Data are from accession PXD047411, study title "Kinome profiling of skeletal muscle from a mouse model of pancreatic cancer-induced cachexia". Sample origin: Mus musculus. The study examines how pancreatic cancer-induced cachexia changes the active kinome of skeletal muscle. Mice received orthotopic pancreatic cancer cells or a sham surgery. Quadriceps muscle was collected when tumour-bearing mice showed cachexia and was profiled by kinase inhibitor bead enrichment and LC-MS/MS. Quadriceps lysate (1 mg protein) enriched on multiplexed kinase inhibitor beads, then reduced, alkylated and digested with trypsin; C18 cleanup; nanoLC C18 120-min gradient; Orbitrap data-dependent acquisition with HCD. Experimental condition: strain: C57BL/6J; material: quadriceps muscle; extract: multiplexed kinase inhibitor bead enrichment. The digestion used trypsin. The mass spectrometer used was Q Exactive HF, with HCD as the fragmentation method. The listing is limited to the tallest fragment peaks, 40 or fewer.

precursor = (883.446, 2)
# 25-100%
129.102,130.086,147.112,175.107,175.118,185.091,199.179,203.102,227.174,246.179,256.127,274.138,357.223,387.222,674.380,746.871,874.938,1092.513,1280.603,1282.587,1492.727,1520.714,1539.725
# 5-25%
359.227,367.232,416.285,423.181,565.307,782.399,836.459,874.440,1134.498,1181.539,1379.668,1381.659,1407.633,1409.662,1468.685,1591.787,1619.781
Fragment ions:
  175.118 y1
  565.307 y4
  836.459 y7
  1181.539 y10
  1282.587 y11
  1381.659 y12
  1468.685 y13
  1539.725 y14
  227.174 b2
  1591.787 b15
  367.232 b4-H2O
  199.179 a2
  874.440 parent-H2O(2+)
  874.938 parent-NH3(2+)
Best candidate: IIASVTDDDATVYQVR (0.99)
Mods: none | Calculated monoisotopic mass: 1764.8894 Da | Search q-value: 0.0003 | Protein: Titin (Ttn, A2ASS6) | Protein positions: 32777-32792 | Species: Mus musculus | Measured neutral mass: 1764.877 Da | Termini: one end was not made by the enzyme | Stretches of unproven order: A10-V12, Y13-V15